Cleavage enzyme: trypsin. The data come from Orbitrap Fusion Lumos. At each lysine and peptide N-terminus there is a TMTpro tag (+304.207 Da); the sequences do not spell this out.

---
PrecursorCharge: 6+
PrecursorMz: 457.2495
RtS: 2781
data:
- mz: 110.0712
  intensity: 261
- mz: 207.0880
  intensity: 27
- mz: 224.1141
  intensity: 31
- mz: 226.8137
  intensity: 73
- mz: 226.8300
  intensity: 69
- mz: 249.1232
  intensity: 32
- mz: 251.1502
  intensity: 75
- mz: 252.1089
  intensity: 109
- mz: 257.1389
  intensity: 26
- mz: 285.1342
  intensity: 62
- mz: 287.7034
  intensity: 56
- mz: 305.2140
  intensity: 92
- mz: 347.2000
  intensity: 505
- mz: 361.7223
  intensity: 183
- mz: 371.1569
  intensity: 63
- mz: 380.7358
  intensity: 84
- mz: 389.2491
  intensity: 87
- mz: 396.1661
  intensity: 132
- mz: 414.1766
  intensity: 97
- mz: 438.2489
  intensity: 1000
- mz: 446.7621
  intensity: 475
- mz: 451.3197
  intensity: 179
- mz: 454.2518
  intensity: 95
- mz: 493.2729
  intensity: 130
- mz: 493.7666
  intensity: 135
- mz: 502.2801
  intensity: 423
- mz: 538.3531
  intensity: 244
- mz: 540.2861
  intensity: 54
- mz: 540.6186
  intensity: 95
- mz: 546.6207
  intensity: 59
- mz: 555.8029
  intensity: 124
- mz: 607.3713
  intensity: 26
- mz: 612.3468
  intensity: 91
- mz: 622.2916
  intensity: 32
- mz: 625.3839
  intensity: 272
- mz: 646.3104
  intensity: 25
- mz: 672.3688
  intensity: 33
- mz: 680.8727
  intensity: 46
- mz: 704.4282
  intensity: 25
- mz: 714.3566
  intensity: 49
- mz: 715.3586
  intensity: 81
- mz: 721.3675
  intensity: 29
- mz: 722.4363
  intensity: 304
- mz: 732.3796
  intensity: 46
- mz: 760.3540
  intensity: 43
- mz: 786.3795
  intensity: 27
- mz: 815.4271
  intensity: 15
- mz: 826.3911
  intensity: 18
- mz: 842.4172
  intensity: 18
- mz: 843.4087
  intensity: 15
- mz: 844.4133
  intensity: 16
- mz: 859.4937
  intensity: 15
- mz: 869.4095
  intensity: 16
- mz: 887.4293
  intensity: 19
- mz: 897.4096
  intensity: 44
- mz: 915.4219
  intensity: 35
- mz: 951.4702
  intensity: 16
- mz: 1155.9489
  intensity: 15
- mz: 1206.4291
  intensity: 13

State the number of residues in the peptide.
Its length is 18 residues.

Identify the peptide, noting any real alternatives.
- IREGDQVEFHLHNHPSSK (very high, 99%)

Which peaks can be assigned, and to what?
110.0712	imm(H)
224.1141	int(HN-CO)
251.1502	int(HL)
252.1089	int(HN)
257.1389	int(FH-CO)
285.1342	int(FH)
287.7034	b2 2+
305.2140	tag ion
361.7223	y4 2+
380.7358	b4 2+
396.1661	int(EFH-H2O)
414.1766	int(EFH)
438.2489	b5 2+
451.3197	y1
454.2518	y9 3+
493.2729	b6-H2O 2+
493.7666	b6-NH3 2+
502.2801	b6 2+
538.3531	y2
555.8029	y7 2+
607.3713	y3-H2O
612.3468	y8 2+
625.3839	y3
680.8727	y9 2+
704.4282	y4-H2O
722.4363	y4
859.4937	y5

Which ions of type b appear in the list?
b2, b4, b5 and b6.